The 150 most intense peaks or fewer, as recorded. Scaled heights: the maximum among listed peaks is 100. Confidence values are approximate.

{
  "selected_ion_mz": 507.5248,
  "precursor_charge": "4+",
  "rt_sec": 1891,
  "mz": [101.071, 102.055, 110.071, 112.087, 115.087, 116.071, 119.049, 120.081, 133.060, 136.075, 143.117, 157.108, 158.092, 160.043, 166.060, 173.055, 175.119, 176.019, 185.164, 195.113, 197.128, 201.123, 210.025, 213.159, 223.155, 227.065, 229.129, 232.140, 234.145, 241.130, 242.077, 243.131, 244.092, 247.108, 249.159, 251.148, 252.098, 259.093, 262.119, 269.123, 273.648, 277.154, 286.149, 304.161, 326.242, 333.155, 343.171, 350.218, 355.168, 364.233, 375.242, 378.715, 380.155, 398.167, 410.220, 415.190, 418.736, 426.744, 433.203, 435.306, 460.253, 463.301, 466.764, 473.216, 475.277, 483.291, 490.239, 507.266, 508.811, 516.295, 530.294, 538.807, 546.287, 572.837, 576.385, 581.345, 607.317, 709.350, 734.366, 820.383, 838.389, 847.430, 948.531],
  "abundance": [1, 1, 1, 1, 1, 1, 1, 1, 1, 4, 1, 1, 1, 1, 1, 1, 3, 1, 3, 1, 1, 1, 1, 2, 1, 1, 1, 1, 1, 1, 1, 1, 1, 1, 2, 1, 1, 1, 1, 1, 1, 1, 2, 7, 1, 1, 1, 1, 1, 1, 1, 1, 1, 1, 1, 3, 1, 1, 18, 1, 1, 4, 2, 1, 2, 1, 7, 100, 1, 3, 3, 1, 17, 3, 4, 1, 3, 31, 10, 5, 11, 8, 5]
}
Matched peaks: 175.119 y(1) | 304.161 y(2) | 433.203 y(3) | 546.287 y(4) | 273.648 y(4)^2+ | 709.350 y(5) | 838.389 y(6) | 213.159 b(2) | 326.242 b(3) | 463.301 b(4) | 576.385 b(5) | 538.807 b(9)^2+ | 157.108 y(1)-18 | 158.092 y(1)-17 | 286.149 y(2)-18 | 415.190 y(3)-18 | 820.383 y(6)-18 | 530.294 b(9)-17^2+ | 185.164 a(2) | 435.306 a(4) | 223.155 int. LH-28 | 243.131 int. LE | 244.092 int. DQ | 249.159 int. YL-28 | 251.148 int. LH | 259.093 int. EE | 277.154 int. YL | 350.218 int. VLH | 364.233 int. LHL | 101.071 imm. Q | 102.055 imm. E | 110.071 imm. H | 112.087 imm. R-17 | 136.075 imm. Y
Rank 1: IVLHLKEDQLEYLEER
How sure: 99%
Molecular formula: C91H147N23O29
Theoretical neutral mass: 2026.0735 Da
Mass error: -1.7 ppm
Matched intensity: 45%
Cleavages seen: 11 of 15
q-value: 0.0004
Order taken from the database: I1-V2, K6-Q9

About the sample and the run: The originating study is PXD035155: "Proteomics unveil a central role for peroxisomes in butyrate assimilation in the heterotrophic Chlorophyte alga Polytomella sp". This one is from Polytomella sp. SAG 198.80. The digesting enzyme was trypsin. Spectra were acquired on Q Exactive HF.